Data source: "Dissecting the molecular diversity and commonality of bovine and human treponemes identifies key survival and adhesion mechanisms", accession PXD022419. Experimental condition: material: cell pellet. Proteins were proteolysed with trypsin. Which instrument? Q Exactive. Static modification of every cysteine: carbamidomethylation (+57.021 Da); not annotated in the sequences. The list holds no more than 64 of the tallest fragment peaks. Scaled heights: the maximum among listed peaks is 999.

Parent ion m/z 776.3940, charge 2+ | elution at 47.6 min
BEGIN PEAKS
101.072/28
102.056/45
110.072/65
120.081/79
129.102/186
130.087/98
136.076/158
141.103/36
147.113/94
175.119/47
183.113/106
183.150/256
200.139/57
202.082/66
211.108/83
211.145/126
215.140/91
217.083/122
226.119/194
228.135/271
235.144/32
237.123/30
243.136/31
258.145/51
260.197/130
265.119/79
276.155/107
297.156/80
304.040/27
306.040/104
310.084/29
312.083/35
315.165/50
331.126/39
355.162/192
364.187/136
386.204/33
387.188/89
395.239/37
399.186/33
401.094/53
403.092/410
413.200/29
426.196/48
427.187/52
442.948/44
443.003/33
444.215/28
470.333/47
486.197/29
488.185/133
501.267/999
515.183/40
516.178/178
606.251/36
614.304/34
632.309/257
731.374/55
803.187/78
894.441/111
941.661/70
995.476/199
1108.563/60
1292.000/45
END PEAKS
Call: LNSEITYVMPQEK
Match probability: 99%
Modified residues: none
Formula: C68H110N16O23S
Calculated monoisotopic mass: 1550.7650 Da
Cleavages seen: 10 of 12
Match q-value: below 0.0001
Observed mass: 1550.773 Da
Assigned peaks: {"y1 +K": 147.113, "y2 +E": 276.155, "y4 +PQ": 501.267, "y5 +M": 632.309, "y6 +V": 731.374, "y7 +Y": 894.441, "y8 +T": 995.476, "y9 +I": 1108.563, "b2 +LN": 228.135, "b3 +S": 315.165, "b4 +E": 444.215, "y1-H2O": 129.102, "y1-NH3": 130.087, "y2-H2O": 258.145, "y3-H2O": 386.204, "y3-NH3": 387.188, "y5-H2O": 614.304, "b2-NH3": 211.108, "b3-H2O": 297.156, "b4-H2O": 426.196, "b4-NH3": 427.187, "a2": 200.139, "internal NS": 202.082, "internal IT": 215.140, "internal SE": 217.083, "internal PQ": 226.119, "internal TY-CO": 237.123, "internal EI": 243.136, "internal TY": 265.119, "internal NSE": 331.126, "internal PQE": 355.162, "internal TYV": 364.187, "imm. Q": 101.072, "imm. E": 102.056, "imm. Y": 136.076}